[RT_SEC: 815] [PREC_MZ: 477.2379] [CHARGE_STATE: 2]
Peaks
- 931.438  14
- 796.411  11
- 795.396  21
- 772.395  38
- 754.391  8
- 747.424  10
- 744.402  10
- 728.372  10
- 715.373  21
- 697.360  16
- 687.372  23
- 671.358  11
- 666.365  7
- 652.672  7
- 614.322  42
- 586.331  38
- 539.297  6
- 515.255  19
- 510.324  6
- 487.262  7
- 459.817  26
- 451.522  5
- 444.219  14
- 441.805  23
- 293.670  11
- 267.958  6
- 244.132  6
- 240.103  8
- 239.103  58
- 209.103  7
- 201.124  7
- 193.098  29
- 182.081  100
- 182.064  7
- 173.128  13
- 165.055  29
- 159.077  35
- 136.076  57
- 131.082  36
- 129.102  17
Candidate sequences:
1. SAERAVTGY - 0.99
Precursor error: -0.2 ppm
Intensity explained: 67%
Bond coverage: 7 of 8
Observed mass: 952.461 Da
Order taken from the database: S1-A2
Fragment matches:
* 182.081 = y1
* 239.103 = y2
* 666.365 = y6
* 795.396 = y7
* 159.077 = b2
* 444.219 = b4
* 515.255 = b5
* 614.322 = b6
* 715.373 = b7
* 772.395 = b8
* 697.360 = b7-H2O
* 754.391 = b8-H2O
* 131.082 = a2
* 487.262 = a5
* 586.331 = a6
* 744.402 = a8
* 173.128 = internal VT-CO
* 201.124 = internal VT
* 136.076 = imm(Y)

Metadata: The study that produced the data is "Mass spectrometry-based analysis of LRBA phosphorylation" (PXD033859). Sample species: Mus musculus. Sample details: strain: HEK293T; extract: chymotrypsin digest. Protease for the digest: chymotrypsin. Instrument | Orbitrap Fusion Lumos.